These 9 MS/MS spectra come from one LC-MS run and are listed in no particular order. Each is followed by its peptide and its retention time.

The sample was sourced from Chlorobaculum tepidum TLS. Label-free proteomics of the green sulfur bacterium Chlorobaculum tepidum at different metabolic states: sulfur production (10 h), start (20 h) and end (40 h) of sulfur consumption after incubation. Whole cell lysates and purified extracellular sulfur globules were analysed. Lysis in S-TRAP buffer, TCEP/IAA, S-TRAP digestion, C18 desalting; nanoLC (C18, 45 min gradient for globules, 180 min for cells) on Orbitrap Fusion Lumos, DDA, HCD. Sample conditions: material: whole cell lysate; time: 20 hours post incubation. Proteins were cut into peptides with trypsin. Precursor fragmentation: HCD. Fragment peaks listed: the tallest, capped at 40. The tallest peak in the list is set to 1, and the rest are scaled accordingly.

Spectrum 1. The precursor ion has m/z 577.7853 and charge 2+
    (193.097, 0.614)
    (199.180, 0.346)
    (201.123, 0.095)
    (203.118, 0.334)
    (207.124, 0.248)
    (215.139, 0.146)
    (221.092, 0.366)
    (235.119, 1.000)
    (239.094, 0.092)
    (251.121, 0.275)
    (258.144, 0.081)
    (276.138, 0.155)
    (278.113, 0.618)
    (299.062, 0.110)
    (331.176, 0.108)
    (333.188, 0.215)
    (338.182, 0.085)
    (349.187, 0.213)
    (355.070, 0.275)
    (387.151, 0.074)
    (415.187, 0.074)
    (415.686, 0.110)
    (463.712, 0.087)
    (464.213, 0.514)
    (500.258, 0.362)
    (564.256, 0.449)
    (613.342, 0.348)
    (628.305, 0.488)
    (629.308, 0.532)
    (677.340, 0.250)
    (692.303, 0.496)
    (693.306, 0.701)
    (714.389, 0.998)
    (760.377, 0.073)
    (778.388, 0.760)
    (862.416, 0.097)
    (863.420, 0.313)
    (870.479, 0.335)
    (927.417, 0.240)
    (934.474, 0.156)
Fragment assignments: 564.256 is y5 | 677.340 is y6 +L | 778.388 is y7 +T | 934.474 is y9 +GV | 221.092 is b2 +GY | 278.113 is b3 +G | 500.258 is y5-CH4SO | 613.342 is y6-CH4SO | 714.389 is y7-CH4SO | 760.377 is y7-H2O | 870.479 is y9-CH4SO | 193.097 is a2 | 258.144 is int(GVT)
Plausible peptides: {"GYGVTLGNAM(ox)R": 0.99}
RT (min): 78.0

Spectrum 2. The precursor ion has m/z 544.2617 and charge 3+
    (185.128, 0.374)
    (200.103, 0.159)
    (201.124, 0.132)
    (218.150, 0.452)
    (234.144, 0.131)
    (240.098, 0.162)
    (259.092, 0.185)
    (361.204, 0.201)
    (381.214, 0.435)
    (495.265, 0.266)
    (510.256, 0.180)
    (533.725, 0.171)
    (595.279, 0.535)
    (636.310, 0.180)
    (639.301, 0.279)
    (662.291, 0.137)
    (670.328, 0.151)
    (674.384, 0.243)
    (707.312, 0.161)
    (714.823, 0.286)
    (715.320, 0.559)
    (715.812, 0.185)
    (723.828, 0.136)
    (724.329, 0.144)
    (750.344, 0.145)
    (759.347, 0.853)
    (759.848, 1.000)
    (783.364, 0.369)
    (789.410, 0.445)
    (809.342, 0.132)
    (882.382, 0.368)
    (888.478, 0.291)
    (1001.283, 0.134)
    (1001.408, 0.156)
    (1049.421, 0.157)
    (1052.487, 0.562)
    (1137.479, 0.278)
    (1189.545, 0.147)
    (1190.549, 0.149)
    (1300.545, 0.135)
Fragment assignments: 218.150 is y2 +AK | 381.214 is y3 +Y | 510.256 is y4 +E | 639.301 is y5 +E | 882.382 is y7 +NE | 1052.487 is y9 +GL | 1189.545 is y10 +H | 595.279 is y10++ | 723.828 is y12++ +QE | 759.347 is y13++ +A | 185.128 is b2 +LA | 636.310 is b6 | 707.312 is b12++ | 201.124 is y2-NH3 | 714.823 is y12-H2O++ | 715.320 is y12-NH3++ | 200.103 is int(AQ) | 259.092 is int(EE) | 724.329 is y12++ iso1 | 759.848 is y13++ iso1 | 1190.549 is y10 iso1
Plausible peptides: {"LAQEHGLNEEEYAK": 0.99}
RT (min): 56.5

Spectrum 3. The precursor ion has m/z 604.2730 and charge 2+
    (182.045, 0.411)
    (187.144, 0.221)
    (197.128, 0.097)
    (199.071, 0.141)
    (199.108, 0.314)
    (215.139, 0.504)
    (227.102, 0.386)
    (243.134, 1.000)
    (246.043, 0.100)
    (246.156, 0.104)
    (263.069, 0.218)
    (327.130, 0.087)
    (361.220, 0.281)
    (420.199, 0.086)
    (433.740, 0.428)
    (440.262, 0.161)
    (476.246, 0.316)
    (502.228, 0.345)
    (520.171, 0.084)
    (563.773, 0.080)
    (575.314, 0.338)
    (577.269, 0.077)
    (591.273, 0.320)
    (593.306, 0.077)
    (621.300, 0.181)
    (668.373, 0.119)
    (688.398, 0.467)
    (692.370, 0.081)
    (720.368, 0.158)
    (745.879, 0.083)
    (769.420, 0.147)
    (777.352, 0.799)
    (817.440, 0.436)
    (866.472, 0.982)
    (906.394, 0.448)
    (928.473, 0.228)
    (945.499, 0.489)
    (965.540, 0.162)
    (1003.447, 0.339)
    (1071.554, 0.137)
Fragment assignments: 246.156 is y2 +AR | 591.273 is y5 +SEE | 777.352 is y6 +W | 906.394 is y7 +E | 1003.447 is y8 +P | 502.228 is y8++
Plausible peptides: {"GFPEWSEEAR": 0.99}
Another precursor seems to contribute: DM(ox)QELVDSVR, charge 2, m/z 604.29; its peaks: 263.069 is b2 | 361.220 is y3 | 476.246 is y4 | 520.171 is b4 | 575.314 is y5 | 688.398 is y6 | 817.440 is y7 | 945.499 is y8
RT (min): 94.4

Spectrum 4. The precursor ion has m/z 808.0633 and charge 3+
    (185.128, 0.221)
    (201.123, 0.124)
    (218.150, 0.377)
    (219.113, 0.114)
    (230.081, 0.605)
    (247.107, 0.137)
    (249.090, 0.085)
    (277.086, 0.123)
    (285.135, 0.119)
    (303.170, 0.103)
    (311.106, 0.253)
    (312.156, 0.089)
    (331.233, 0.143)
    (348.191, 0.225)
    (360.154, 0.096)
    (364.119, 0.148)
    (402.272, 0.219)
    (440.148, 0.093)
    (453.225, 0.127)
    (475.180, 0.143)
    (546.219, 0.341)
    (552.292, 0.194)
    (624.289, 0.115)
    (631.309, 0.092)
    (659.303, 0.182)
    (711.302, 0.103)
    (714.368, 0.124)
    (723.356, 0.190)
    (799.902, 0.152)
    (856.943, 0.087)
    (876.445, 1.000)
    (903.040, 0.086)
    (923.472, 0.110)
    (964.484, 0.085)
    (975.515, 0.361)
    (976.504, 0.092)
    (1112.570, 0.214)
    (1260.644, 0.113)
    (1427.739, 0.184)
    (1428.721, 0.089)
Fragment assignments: 218.150 is y2 +AK | 331.233 is y3 +I | 402.272 is y4 +A | 876.445 is y8 | 975.515 is y9 +V | 1112.570 is y10 +H | 1427.739 is y13 +PAF | 714.368 is y13++ | 799.902 is y15++ +GN | 964.484 is y18++ +ESI | 185.128 is b2 +AL | 348.191 is b3 +Y | 711.302 is b6 +M(ox)ES | 201.123 is y2-NH3 | 219.113 is int(AF) | 249.090 is int(M(ox)E-CO) | 277.086 is int(M(ox)E) | 285.135 is int(FH) | 311.106 is int(YM(ox)) | 312.156 is int(VPD) | 360.154 is int(PDF) | 364.119 is int(M(ox)ES) | 440.148 is int(YM(ox)E) | 453.225 is int(PAFH) | 475.180 is int(PDFD) | 546.219 is int(PDFDA) | 552.292 is int(PAFHV) | 659.303 is int(PDFDAI)
Plausible peptides: {"ALYM(ox)ESIGNPAFHVPDFDAIAK": 0.99}
RT (min): 152.9

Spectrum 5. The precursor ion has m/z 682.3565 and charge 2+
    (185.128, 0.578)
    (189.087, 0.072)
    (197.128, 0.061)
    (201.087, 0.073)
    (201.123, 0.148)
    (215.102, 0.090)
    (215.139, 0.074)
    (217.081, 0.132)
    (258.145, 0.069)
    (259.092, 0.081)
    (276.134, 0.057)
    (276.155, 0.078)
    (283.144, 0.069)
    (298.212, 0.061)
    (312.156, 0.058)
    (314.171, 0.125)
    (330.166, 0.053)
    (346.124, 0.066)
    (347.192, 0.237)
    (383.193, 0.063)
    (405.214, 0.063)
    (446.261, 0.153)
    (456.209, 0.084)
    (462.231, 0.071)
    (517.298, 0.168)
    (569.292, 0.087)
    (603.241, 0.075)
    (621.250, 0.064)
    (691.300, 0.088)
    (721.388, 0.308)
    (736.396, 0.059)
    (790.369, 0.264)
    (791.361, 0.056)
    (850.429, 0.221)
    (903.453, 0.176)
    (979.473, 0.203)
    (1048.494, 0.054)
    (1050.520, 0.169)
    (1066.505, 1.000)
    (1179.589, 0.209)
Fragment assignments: 276.155 is y2 +EK | 347.192 is y3 +A | 446.261 is y4 +V | 517.298 is y5 +A | 721.388 is y7 +GF | 850.429 is y8 +E | 979.473 is y9 +E | 1066.505 is y10 +S | 1179.589 is y11 +I | 185.128 is b2 +AL | 298.212 is b3 +I | 258.145 is y2-H2O | 330.166 is y3-NH3 | 1048.494 is y10-H2O | 189.087 is int(SE-CO) | 201.087 is int(AE) | 201.123 is int(IS) | 217.081 is int(SE) | 259.092 is int(EE) | 276.134 is int(GFA) | 346.124 is int(SEE)
Plausible peptides: {"ALISEEGFAVAEK": 0.99}
RT (min): 109.1

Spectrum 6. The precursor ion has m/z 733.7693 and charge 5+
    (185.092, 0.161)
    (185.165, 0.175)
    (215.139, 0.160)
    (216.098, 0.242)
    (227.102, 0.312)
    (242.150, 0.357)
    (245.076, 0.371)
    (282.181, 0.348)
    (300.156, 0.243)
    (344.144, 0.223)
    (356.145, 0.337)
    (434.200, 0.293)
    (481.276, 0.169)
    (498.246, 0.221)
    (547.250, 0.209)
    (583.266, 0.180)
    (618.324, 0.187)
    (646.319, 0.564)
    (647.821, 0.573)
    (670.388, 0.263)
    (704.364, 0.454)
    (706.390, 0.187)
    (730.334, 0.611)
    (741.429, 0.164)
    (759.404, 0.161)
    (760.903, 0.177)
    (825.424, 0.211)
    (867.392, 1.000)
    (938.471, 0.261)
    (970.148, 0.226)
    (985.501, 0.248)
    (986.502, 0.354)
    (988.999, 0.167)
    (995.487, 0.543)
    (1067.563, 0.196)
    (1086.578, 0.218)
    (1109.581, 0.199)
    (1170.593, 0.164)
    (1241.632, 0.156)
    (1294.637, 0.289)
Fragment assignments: 583.266 is y4 | 730.334 is y5 +F | 867.392 is y6 +H | 434.200 is y6++ | 995.487 is y7 +K | 498.246 is y7++ | 1294.637 is y10 +GEI | 647.821 is y10++ | 704.364 is y11++ +L | 760.903 is y12++ +L | 825.424 is y13++ +E | 938.471 is y15++ +PE | 988.999 is y16++ +T | 1109.581 is y18++ +KL | 185.092 is b2 +SP | 547.250 is b5 +FTN | 646.319 is b6 +V | 759.404 is b7 +L | 618.324 is a6 | 215.139 is int(LT) | 216.098 is int(TN) | 227.102 is int(PE) | 245.076 is int(DE) | 300.156 is int(LGE) | 356.145 is int(PEE)
Plausible peptides: {"SPFTNVLSDEEIDKLTPEELLGEIKHFMNYR": 0.99}
RT (min): 190.3

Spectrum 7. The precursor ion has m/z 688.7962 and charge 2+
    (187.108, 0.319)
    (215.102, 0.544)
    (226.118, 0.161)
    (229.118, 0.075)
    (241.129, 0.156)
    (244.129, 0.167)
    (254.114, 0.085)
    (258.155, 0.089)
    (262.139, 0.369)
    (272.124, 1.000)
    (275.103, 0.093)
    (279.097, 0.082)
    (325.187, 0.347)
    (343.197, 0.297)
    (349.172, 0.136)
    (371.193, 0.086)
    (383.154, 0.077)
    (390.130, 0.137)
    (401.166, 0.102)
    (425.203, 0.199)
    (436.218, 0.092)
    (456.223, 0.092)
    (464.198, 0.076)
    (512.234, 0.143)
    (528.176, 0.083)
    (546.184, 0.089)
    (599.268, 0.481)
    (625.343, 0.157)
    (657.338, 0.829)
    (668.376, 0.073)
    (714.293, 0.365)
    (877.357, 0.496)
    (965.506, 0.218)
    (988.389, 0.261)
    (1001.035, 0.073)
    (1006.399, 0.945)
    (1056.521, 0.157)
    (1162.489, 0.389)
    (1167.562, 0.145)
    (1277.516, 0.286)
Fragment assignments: 262.139 is y2 +DK | 425.203 is y3 +Y | 512.234 is y4 +S | 599.268 is y5 +S | 714.293 is y6 +D | 877.357 is y7 +Y | 1006.399 is y8 +E | 1162.489 is y10 +GV | 1277.516 is y11 +D | 215.102 is b2 +VD | 272.124 is b3 +G | 371.193 is b4 +V | 988.389 is y8-H2O | 254.114 is b3-H2O | 187.108 is a2 | 244.129 is a3 | 343.197 is a4 | 229.118 is int(VE) | 279.097 is int(YD) | 401.166 is int(DGVE)
Plausible peptides: {"VDGVEYDSSYDK": 0.99}
RT (min): 59.6

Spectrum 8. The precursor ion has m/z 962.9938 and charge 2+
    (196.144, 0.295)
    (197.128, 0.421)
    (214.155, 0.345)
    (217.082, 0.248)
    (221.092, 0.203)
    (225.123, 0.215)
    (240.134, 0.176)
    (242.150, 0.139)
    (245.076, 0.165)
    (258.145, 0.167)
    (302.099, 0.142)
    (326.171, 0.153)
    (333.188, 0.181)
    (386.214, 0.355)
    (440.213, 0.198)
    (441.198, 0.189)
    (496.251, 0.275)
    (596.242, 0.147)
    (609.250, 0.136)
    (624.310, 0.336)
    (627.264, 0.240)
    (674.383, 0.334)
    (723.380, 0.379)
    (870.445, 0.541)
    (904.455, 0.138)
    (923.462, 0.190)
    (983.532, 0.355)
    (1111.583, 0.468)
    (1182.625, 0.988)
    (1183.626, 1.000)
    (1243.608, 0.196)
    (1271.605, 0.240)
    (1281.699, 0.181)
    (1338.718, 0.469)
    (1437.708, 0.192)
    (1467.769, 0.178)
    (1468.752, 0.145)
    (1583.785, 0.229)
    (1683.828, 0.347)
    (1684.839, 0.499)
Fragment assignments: 333.188 is y3 +GTR | 496.251 is y4 +Y | 624.310 is y5 +Q | 723.380 is y6 +V | 870.445 is y7 +F | 983.532 is y8 +L | 1111.583 is y9 +Q | 1182.625 is y10 +A | 1281.699 is y11 +V | 1338.718 is y12 +G | 1467.769 is y13 +E | 1683.828 is y15 +TD | 242.150 is b2 +QL | 225.123 is b2-NH3 | 326.171 is b3-NH3 | 440.213 is b4-H2O | 441.198 is b4-NH3 | 627.264 is b6-NH3 | 214.155 is a2 | 217.082 is int(TD) | 221.092 is int(YG) | 245.076 is int(DE) | 302.099 is int(DEG) | 1183.626 is y10 iso1 | 1684.839 is y15 iso1
Plausible peptides: {"QLTDEGVAQLFVQYGTR": 0.99}
RT (min): 150.6

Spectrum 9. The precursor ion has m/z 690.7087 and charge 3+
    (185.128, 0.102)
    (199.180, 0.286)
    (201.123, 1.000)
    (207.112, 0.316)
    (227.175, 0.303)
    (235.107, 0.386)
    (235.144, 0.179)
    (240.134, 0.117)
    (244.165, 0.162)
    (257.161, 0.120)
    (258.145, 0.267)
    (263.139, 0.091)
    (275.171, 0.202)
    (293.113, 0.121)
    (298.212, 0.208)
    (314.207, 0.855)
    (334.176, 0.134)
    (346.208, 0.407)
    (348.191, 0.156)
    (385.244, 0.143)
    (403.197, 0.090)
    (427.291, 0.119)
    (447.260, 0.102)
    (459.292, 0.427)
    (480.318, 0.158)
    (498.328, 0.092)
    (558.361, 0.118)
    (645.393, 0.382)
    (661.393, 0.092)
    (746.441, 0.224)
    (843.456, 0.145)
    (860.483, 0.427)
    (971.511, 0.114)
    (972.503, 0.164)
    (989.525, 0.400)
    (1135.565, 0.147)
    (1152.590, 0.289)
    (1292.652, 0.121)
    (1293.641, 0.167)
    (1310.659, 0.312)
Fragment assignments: 275.171 is y2 +QK | 346.208 is y3 +A | 459.292 is y4 +L | 558.361 is y5 +V | 645.393 is y6 +S | 746.441 is y7 +T | 860.483 is y8 +N | 989.525 is y9 +E | 1152.590 is y10 +Y | 1310.659 is y12 +SA | 201.123 is b2 +SI | 314.207 is b3 +L | 427.291 is b4 +I | 498.328 is b5 +A | 661.393 is b6 +Y | 257.161 is y2-H2O | 258.145 is y2-NH3 | 843.456 is y8-NH3 | 971.511 is y9-H2O | 972.503 is y9-NH3 | 1135.565 is y10-NH3 | 1292.652 is y12-H2O | 1293.641 is y12-NH3 | 480.318 is b5-H2O | 185.128 is int(IA) | 199.180 is int(IL-CO) | 207.112 is int(AY-CO) | 227.175 is int(IL) | 235.107 is int(AY) | 235.144 is int(YV-CO) | 263.139 is int(YV) | 293.113 is int(YE) | 298.212 is int(LIA) | 334.176 is int(AYV) | 348.191 is int(IAY) | 447.260 is int(IAYV)
Plausible peptides: {"SILIAYVSAYENTSVLAQK": 0.99}
RT (min): 161.7